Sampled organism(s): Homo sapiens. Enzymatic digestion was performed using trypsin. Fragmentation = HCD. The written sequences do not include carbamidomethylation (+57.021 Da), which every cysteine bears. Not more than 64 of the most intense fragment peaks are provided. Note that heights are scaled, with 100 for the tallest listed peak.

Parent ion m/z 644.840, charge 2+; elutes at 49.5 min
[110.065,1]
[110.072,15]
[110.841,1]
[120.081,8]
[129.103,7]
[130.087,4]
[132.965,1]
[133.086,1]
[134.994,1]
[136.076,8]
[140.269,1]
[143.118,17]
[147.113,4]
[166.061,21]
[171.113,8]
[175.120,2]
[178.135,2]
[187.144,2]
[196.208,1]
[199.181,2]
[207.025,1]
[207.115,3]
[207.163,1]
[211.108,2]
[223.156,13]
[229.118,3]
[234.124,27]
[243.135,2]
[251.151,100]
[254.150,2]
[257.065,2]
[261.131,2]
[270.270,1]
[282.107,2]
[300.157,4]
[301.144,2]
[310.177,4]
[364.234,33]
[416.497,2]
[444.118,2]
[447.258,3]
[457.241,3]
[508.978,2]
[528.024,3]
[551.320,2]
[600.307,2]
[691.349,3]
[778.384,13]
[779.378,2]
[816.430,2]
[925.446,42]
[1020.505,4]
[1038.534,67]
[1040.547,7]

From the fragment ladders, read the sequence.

The precursor appears at m/z 644.840 with charge 2+; its neutral mass is 1287.665 Da.

y ions in order from the C-terminus, measured from water plus a proton (19.018):
y1 147.113: +128.095 = K
y2 310.177: +163.064 = Y
y3 457.241: +147.064 = F
y5 691.349: +234.108 = a gap that could be A + Y, or F + S, or H + P
y6 778.384: +87.035 = S
y7 925.446: +147.062 = F
y8 1038.534: +113.088 = L/I
End of the y ladder to MH+: 250.14 = a gap that could be H + L/I

The b series goes from the N-terminus, and its starting value is a proton (1.007):
b2 251.151: +250.144 = a gap that could be H + L/I
b3 364.234: +113.083 = L/I

These steps get as far as [250.144]LFS[234.108]FYK, leaving the gaps open. L is written for L/I.

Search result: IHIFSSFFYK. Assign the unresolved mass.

- IH: calculated 250.143, observed 250.144
- SF: calculated 234.100, observed 234.108
Its calculated mass is 1287.665 Da, and the precursor gives 1287.665.

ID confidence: 99%
Peaks accounted for: y1 147.113, y2 310.177, y3 457.241, y5 691.349, y6 778.384, y7 925.446, y8 1038.534, b2 251.151, b3 364.234, y1-H2O 129.103, y1-NH3 130.087, a2 223.156, Imm-H 110.072, Imm-F 120.081, Imm-Y 136.076